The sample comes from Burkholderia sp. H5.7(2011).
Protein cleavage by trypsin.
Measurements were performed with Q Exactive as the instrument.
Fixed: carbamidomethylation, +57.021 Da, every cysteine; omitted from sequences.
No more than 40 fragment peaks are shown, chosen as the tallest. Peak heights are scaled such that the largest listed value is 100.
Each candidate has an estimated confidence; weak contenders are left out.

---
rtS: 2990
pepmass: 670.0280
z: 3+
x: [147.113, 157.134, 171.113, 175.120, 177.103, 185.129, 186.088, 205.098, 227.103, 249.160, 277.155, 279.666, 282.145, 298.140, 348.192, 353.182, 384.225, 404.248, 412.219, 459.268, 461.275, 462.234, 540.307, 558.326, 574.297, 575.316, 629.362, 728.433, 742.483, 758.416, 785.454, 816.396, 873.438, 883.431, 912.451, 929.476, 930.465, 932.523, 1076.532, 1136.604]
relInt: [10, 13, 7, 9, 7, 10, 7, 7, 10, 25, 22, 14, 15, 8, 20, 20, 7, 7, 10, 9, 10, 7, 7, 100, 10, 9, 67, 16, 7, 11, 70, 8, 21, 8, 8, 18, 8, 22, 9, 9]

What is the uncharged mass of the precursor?
2007.062 Da [(m/z − 1.00728) × 3].

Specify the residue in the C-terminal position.
Lysine (K)

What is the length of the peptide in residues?
Length: 20 residues.

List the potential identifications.
LYAINPEAGFFGVAPGTGVK
Estimated confidence: 99%

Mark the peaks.
147.11 y(1) +K, 404.25 y(4) +TGV, 558.33 y(6) +PG, 279.67 y(6) 2+, 629.36 y(7) +A, 728.43 y(8) +V, 785.45 y(9) +G, 932.52 y(10) +F, 540.31 y(11) 2+ +F, 1136.60 y(12) +G, 277.16 b(2) +LY, 348.19 b(3) +A, 461.28 b(4) +I, 575.32 b(5) +N, 929.48 b(9), 1076.53 b(10) +F, 384.23 y(9)-H2O 2+, 912.45 b(9)-NH3, 249.16 a(2), 157.13 AI-CO internal, 171.11 VA internal, 177.10 GF-CO internal, 185.13 AI internal, 205.10 GF internal, 227.10 PE internal, 298.14 PEA internal, 412.22 PGTGV internal, 462.23 YAIN internal